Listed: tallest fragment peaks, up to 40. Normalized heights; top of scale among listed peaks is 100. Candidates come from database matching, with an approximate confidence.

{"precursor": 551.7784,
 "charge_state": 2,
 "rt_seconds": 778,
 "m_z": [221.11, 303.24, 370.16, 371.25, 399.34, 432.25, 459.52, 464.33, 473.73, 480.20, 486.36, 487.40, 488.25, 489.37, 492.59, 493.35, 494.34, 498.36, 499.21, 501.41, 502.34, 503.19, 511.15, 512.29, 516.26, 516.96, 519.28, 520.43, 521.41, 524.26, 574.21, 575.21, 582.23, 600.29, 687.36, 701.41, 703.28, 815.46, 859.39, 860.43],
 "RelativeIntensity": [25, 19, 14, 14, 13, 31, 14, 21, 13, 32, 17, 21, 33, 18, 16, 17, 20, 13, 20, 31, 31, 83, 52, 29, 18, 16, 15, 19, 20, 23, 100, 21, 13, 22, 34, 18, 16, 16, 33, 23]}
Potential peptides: {"ASEQLAAEQR": "99%"}
PTMs: none
Precursor mass error: +0.7 ppm
Intensity explained: 41%
Bonds covered: 7 of 9
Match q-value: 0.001
Neutral mass: 1101.542 Da
Residues the ladder does not order: S2-E3, Q9-R10
Labelled peaks: 303.24 -> y2 | 432.25 -> y3 | 503.19 -> y4 | 574.21 -> y5 | 687.36 -> y6 | 815.46 -> y7 | 516.26 -> y9++ | 600.29 -> b6 | 511.15 -> b5-H2O | 582.23 -> b6-H2O | 575.21 -> y5 isotope

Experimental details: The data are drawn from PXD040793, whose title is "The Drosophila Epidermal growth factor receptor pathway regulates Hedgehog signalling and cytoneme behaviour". The origin of the sample is Drosophila melanogaster. Conditions of this sample: material: whole larvae; genotype: act-Gal4, Gal80ts > UAS-Ihog-RFP; treatment: RFP-Trap pull-down of Ihog-RFP; time: 18 h transgene expression; extract: RFP-Trap immunoprecipitate. The sample was digested using trypsin. Acquisition: CID on LTQ Orbitrap Velos. Low-resolution MS/MS; allow 0.5 m/z on fragment masses.